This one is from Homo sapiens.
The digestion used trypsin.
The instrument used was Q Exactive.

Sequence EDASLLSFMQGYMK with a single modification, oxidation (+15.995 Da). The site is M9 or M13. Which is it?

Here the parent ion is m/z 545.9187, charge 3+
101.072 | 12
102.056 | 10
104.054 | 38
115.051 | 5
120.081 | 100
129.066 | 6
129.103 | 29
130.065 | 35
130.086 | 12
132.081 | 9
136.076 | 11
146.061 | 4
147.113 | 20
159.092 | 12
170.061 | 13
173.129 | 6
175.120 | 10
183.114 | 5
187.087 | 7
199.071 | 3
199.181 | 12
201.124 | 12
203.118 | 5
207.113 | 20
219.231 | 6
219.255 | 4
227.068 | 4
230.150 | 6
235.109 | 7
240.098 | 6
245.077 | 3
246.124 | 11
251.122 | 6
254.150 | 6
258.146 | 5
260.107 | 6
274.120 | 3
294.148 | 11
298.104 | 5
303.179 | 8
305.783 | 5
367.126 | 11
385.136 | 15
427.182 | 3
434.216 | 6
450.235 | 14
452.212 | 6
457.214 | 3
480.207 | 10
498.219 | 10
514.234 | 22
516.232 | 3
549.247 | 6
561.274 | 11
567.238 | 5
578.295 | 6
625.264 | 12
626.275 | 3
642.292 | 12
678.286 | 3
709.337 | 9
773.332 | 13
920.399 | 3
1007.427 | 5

The modification lies on M13, hence EDASLLSFMQGYM(ox)K. The fragment evidence, y(2) at 294.148, y(4) at 514.234 and y(5) at 642.292, agrees with M13 but not with M9.

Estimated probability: 99%
Peak annotations:
y(1) 147.113
y(2) 294.148
y(3) 457.214
y(4) 514.234
y(5) 642.292
y(6) 773.332
y(7) 920.399
y(8) 1007.427
b(2) 245.077
b(5) 516.232
y(1)-H2O 129.103
y(1)-NH3 130.086
y(2)-CH4SO 230.150
y(4)-CH4SO 450.235
y(5)-CH4SO 578.295
y(5)-NH3 625.264
y(6)-CH4SO 709.337
b(2)-H2O 227.068
b(3)-H2O 298.104
b(4)-H2O 385.136
b(5)-H2O 498.219
a(1) 102.056
internal SL-CO 173.129
internal SL-H2O 183.114
internal SL 201.124
internal SF-CO 207.113
internal SF 235.109
internal MQ 260.107
imm. Q 101.072
imm. M 104.054
imm. F 120.081
imm. Y 136.076